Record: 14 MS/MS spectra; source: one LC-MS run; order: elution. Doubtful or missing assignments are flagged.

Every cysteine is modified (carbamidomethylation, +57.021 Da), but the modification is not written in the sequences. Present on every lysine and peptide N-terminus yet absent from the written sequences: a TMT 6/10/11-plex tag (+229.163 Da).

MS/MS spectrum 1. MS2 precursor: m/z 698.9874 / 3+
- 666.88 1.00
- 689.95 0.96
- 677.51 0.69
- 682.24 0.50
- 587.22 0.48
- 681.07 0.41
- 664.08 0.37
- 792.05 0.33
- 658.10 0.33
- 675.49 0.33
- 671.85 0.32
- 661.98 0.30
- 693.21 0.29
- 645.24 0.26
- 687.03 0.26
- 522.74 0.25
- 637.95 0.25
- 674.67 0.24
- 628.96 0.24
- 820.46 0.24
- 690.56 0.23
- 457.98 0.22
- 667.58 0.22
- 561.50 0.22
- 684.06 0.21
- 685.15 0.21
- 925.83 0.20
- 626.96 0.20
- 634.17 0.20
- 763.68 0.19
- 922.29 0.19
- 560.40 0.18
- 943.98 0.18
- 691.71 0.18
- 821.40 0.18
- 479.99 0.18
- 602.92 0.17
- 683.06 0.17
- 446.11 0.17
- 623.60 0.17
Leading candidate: QYHEQEETPEM[Oxidation]MAAR - toss-up; alternatively QYHEQEETPEMM[Oxidation]AAR - toss-up
The peaks do not settle the modification site.
Fragment ions, assuming the first: b6(2+) at 522.74, b7(2+) at 587.22, b8-18(2+) at 628.96, b8(2+) at 637.95, b9-18(2+) at 677.51, precursor-18(3+) at 693.21, y8 at 922.29

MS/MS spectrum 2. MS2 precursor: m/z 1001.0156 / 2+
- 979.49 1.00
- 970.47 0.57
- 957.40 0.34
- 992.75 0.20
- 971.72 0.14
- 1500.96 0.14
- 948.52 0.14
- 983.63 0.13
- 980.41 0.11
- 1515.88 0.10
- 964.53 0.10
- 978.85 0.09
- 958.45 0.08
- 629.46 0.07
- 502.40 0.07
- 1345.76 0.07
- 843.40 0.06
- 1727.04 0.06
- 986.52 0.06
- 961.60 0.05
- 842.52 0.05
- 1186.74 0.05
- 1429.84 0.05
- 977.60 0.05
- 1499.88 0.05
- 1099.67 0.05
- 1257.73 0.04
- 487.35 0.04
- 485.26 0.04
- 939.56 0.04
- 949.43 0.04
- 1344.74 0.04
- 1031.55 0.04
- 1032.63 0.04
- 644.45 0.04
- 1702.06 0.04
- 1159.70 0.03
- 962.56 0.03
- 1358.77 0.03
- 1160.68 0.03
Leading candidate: AGEGLGQQGASATAAPETR - very likely
Mods: only the fixed ones
Chemical formula: C79[13C]4H138N25[15N]O31
Share of listed intensity explained: 33%
Fragment ions: y4-17 at 485.26, b3 at 487.35, y4 at 502.40, a5 at 629.46, y6 at 644.45, b7 at 842.52, y10-17 at 957.40, y10-17+i at 958.45, b8 at 970.47, y11 at 1031.55, y12 at 1159.70, y14 at 1344.74, b15 at 1499.88

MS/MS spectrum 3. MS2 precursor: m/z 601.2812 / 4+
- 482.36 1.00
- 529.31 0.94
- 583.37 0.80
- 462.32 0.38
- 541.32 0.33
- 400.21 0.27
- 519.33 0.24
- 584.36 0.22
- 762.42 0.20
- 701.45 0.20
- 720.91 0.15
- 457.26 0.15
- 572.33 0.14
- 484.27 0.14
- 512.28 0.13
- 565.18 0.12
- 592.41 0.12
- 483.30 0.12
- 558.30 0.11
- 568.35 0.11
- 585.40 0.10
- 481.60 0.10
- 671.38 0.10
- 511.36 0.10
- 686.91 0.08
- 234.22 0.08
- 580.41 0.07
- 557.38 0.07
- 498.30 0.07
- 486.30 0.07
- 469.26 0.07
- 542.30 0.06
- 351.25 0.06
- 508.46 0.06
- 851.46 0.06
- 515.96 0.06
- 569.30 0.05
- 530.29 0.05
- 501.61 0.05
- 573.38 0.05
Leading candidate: YQQEDHPDVVTCPEHYR - very likely
Mods: only the fixed ones
Chemical formula: C101[13C]4H153N28[15N]O34S
Share of listed intensity explained: 14%
Fragment ions: y5(2+) at 351.25, y3-18 at 457.26, b6(2+) at 515.96, b9(2+) at 671.38, y11(2+) at 686.91, y5 at 701.45, b10(2+) at 720.91, b11-18(2+) at 762.42, b12(2+) at 851.46

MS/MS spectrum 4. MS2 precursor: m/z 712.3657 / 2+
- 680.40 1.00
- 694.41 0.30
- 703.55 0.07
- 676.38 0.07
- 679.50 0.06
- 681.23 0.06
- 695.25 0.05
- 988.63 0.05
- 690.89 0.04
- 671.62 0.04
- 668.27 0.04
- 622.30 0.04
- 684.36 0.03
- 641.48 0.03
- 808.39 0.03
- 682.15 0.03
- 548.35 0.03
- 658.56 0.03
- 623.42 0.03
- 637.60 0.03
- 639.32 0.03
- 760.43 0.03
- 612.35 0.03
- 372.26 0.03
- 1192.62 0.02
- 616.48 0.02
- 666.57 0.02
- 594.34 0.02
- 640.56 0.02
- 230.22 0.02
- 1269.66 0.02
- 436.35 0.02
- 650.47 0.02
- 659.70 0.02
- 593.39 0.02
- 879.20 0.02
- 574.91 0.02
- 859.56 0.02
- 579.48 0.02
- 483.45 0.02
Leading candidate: TGCLVVEM[Oxidation]GGR - very likely
Mods: oxidation on M8
Chemical formula: C55[13C]4H103N16[15N]O19S2
Share of listed intensity explained: 8%
Fragment ions: y4 at 436.35, precursor-18(2+) at 703.55, b5 at 760.43, b7 at 988.63, b9 at 1192.62

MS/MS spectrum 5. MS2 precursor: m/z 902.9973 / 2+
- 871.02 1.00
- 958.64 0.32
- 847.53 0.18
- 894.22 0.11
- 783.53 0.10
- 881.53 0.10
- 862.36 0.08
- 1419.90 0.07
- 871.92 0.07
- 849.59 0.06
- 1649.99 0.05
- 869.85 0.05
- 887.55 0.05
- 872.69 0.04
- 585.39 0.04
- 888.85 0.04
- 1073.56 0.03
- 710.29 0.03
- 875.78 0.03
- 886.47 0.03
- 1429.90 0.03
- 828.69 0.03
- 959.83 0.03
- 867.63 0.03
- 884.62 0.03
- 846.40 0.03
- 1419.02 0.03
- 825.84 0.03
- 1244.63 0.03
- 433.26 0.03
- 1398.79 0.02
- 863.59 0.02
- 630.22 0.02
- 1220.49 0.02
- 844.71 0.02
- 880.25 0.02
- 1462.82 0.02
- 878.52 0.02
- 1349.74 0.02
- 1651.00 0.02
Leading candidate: ILEM[Oxidation]DPSNVQGK - near certain
Mods: oxidation on M4
Chemical formula: C72[13C]8H135N17[15N]2O25S
Share of listed intensity explained: 29%
Fragment ions: y2 at 433.26, b3 at 585.39, b5 at 847.53, precursor-18(2+) at 894.22, y7 at 958.64, y7+i at 959.83, y8 at 1073.56, y9 at 1220.49, b9 at 1244.63, y10 at 1349.74, b11 at 1429.90, y11 at 1462.82

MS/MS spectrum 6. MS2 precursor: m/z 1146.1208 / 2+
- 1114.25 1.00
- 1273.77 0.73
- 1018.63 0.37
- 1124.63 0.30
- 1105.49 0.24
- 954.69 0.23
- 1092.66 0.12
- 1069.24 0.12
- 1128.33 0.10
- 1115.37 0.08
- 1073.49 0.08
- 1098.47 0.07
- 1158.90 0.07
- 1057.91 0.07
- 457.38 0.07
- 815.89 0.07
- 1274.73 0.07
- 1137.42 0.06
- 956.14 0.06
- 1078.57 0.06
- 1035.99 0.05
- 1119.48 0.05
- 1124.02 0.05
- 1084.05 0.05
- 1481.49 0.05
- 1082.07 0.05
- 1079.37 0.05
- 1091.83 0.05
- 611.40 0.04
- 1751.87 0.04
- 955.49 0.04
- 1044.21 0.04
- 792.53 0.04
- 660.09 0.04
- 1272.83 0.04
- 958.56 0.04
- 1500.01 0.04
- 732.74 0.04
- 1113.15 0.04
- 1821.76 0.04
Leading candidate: NLLTGETEADPEM[Oxidation]IKR - very likely
Mods: oxidation on M13
Chemical formula: C92[13C]8H169N23[15N]2O33S
Share of listed intensity explained: 31%
Fragment ions: b2 at 457.38, y4 at 792.53, b7 at 958.56, y6 at 1018.63, precursor-18(2+) at 1137.42, b9 at 1158.90, b10 at 1273.77, b10+i at 1274.73, b12 at 1500.01

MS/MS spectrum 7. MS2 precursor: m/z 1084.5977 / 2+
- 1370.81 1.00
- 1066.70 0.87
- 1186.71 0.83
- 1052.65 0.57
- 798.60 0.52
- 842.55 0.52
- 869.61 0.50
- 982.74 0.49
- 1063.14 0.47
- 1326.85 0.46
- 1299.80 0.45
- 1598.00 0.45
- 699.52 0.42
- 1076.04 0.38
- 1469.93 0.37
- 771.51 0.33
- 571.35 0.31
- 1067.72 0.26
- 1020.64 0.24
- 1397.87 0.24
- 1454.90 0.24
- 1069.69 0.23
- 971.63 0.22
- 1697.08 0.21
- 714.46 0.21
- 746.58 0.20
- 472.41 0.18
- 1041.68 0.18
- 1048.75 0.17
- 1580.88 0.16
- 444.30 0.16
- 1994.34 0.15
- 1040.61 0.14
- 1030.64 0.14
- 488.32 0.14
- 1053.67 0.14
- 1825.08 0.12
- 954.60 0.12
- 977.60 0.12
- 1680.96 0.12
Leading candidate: NQVQVALSQEAGPETVLR - near certain
Mods: only the fixed ones
Chemical formula: C90[13C]4H159N26[15N]O31
Share of listed intensity explained: 80%
Fragment ions: a2 at 444.30, b2 at 472.41, y4 at 488.32, b3 at 571.35, b4 at 699.52, y6 at 714.46, y7 at 771.51, b5 at 798.60, y8 at 842.55, b6 at 869.61, y9-17 at 954.60, y9 at 971.63, b7 at 982.74, a8 at 1041.68, b8-17 at 1052.65, b8-17+i at 1053.67, b8 at 1069.69, precursor-18(2+) at 1076.04, y11 at 1186.71, y12 at 1299.80, b10 at 1326.85, y13 at 1370.81, b11 at 1397.87, b12 at 1454.90, y14 at 1469.93, y15-17 at 1580.88, y15 at 1598.00, b14 at 1680.96, y16 at 1697.08, y17 at 1825.08, b17 at 1994.34

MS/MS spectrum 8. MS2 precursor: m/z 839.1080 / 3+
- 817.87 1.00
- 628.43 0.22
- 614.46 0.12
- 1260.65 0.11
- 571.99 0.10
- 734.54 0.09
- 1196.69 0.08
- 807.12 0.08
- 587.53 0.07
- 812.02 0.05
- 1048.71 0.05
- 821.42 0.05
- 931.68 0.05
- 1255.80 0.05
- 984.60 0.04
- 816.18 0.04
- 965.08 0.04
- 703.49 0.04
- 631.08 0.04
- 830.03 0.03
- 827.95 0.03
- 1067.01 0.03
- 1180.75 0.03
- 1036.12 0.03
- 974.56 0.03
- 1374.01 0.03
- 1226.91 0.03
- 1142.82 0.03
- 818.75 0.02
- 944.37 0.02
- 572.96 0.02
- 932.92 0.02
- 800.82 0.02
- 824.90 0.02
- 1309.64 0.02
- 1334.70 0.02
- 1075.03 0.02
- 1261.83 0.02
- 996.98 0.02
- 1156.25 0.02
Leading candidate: KPPSCNIPDYLM[Oxidation]YSTVR - very likely
Mods: oxidation on M12
Chemical formula: C106[13C]8H181N25[15N]2O32S2
Share of listed intensity explained: 29%
Fragment ions: b6(2+) at 571.99, b1 at 587.53, b7(2+) at 628.43, y10(2+) at 631.08, b9(2+) at 734.54, y16(2+) at 965.08, y8 at 1048.71, b6 at 1142.82, b7 at 1255.80, y10 at 1260.65, y10+i at 1261.83

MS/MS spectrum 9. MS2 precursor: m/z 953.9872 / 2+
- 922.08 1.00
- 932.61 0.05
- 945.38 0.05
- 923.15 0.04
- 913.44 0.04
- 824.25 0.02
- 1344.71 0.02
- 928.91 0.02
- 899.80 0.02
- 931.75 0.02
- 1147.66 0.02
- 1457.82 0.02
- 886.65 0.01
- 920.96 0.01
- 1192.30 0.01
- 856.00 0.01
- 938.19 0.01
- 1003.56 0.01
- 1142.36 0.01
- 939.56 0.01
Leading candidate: GVINM[Oxidation]GSYNYLGFAR - very likely
Mods: oxidation on M5
Chemical formula: C83[13C]4H132N21[15N]O24S
Share of listed intensity explained: 0%
Fragment ions: none made

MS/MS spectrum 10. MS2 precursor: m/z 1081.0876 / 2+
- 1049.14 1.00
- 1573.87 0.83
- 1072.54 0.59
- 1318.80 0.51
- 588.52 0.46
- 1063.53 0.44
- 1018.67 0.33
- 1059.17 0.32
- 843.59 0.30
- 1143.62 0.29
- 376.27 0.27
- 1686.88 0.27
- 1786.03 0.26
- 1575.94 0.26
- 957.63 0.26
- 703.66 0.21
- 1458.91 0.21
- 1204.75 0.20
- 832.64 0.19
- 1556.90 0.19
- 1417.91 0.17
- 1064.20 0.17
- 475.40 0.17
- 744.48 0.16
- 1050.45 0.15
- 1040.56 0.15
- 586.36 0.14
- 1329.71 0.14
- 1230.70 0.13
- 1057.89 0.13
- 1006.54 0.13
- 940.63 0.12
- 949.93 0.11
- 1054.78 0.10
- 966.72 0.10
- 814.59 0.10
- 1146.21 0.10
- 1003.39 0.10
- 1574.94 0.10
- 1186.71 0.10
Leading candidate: NNQGTVNWSVEDIVK - near certain
Mods: only the fixed ones
Chemical formula: C89[13C]8H155N23[15N]2O30
Share of listed intensity explained: 70%
Fragment ions: y1 at 376.27, y2 at 475.40, b3 at 586.36, y3 at 588.52, y4 at 703.66, b5 at 744.48, y5-18 at 814.59, y5 at 832.64, b6 at 843.59, b7-17 at 940.63, b7 at 957.63, y7 at 1018.67, precursor-18(2+) at 1072.54, b8 at 1143.62, y8-18 at 1186.71, y8 at 1204.75, b9 at 1230.70, y9 at 1318.80, b10 at 1329.71, y10 at 1417.91, b11 at 1458.91, b12-17 at 1556.90, b12 at 1573.87, b12+i at 1574.94, y12 at 1575.94, b13 at 1686.88, b14 at 1786.03

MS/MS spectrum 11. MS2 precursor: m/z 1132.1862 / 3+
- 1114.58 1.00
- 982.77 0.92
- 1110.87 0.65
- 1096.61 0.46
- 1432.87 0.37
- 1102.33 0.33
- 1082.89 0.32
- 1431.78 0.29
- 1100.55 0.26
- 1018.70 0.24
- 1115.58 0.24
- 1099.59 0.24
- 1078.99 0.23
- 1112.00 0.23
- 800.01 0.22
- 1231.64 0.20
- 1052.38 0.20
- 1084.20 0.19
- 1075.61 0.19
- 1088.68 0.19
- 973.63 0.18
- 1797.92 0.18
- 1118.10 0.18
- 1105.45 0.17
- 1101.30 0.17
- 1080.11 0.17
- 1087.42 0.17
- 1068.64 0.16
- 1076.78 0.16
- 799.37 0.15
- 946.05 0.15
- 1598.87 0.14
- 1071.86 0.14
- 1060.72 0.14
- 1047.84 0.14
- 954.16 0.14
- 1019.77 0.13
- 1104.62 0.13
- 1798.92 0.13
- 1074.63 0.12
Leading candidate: GWSGNTWGGVSIGPPDPGPNGETYEDFDTR - toss-up
Fragment ions: y14(2+) at 799.37, y17(2+) at 954.16, y18-18(2+) at 973.63, y18(2+) at 982.77, b8 at 1075.61, b8+i at 1076.78, y20(2+) at 1082.89, a9 at 1104.62, b21(2+) at 1110.87, b9-18 at 1114.58, b10 at 1231.64, b12 at 1431.78, b16 at 1797.92, b16+i at 1798.92

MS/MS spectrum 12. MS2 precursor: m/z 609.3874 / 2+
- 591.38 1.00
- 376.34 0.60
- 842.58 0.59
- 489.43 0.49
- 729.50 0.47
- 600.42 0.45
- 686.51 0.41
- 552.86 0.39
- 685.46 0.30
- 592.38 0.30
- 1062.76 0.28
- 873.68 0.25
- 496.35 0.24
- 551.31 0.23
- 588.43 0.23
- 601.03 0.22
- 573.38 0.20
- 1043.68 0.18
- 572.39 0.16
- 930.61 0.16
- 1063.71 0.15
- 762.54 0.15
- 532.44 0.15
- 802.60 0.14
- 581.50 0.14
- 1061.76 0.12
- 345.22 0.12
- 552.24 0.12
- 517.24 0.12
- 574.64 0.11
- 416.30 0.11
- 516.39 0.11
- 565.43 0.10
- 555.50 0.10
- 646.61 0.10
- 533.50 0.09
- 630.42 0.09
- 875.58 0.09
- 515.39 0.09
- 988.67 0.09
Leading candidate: RFINLVAR - likely
Fragment ions: y3 at 345.22, b2-18 at 515.39, b2-17 at 516.39, y5 at 572.39, precursor-18(2+) at 600.42, b3 at 646.61, y6 at 685.46, b5 at 873.68, b7 at 1043.68

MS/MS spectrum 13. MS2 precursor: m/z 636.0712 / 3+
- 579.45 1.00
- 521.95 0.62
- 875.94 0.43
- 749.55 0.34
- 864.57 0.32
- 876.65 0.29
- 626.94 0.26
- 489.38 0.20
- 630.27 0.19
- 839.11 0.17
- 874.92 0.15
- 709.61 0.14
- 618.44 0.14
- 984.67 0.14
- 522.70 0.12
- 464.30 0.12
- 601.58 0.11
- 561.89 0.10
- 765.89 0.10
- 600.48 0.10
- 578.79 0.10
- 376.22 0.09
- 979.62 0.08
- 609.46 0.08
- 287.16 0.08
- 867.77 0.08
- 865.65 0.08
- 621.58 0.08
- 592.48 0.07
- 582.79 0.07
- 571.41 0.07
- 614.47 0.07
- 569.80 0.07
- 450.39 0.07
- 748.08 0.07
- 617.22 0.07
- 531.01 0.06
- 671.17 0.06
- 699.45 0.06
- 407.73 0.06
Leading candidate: NLKLDDLFLK - near certain
Mods: only the fixed ones
Chemical formula: C81[13C]12H155N16[15N]3O22
Share of listed intensity explained: 57%
Fragment ions: y1 at 376.22, b3(2+) at 407.73, b4(2+) at 464.30, y2 at 489.38, b5(2+) or y9(3+) at 521.95, b6(2+) at 579.45, y3-18 at 618.44, b7-18(2+) at 626.94, precursor-18(3+) at 630.27, b8(2+) at 709.61, y4 at 749.55, b9(2+) at 765.89, y5 at 864.57, y5+i at 865.65, y6 at 979.62

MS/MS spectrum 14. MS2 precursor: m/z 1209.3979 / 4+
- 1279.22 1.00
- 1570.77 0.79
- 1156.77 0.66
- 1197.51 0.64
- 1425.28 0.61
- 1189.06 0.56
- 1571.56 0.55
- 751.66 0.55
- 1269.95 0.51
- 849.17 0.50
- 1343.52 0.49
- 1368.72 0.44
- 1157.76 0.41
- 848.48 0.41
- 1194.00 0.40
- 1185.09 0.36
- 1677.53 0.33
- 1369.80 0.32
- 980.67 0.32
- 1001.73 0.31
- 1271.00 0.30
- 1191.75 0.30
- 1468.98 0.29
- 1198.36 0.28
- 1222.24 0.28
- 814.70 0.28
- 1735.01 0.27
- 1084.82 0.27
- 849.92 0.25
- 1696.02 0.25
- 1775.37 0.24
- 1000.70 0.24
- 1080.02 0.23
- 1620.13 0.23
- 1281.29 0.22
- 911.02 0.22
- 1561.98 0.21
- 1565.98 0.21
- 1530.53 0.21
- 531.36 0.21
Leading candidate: TGLSGLEIGVLVNNVGM[Oxidation]SYEYPEYFLEIPDLDNTIKK - very likely
Mods: oxidation on M17
Chemical formula: C212[13C]12H352N45[15N]3O67S
Share of listed intensity explained: 42%
Fragment ions: y5(2+) at 531.36, y9(2+) at 751.66, b8 at 1000.70, b10 at 1156.77, b10+i at 1157.76, y16(2+) at 1197.51, b11 at 1269.95, b11+i at 1271.00, y18(2+) at 1343.52, b12 at 1368.72, b12+i at 1369.80, y22(2+) at 1570.77, y23(2+) at 1620.13, b15 at 1696.02, b16-18 at 1735.01

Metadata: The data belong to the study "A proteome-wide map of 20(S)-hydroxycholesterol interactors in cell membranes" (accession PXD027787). Source organism: Mus musculus. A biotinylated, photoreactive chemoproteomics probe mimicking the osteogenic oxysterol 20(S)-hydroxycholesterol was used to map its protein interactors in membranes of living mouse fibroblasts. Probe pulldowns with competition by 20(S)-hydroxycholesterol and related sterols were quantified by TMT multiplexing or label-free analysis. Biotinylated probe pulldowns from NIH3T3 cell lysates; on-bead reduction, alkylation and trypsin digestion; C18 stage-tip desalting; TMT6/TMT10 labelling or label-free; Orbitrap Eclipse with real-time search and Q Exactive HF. Sample details: strain: NIH3T3; material: cell lysate; extract: biotinylated 20(S)-hydroxycholesterol probe pulldown; method: TMT10plex labelling, real-time search. Protease for the digest: trypsin. Fragmented by CID. Fragment tolerance: 0.5 m/z.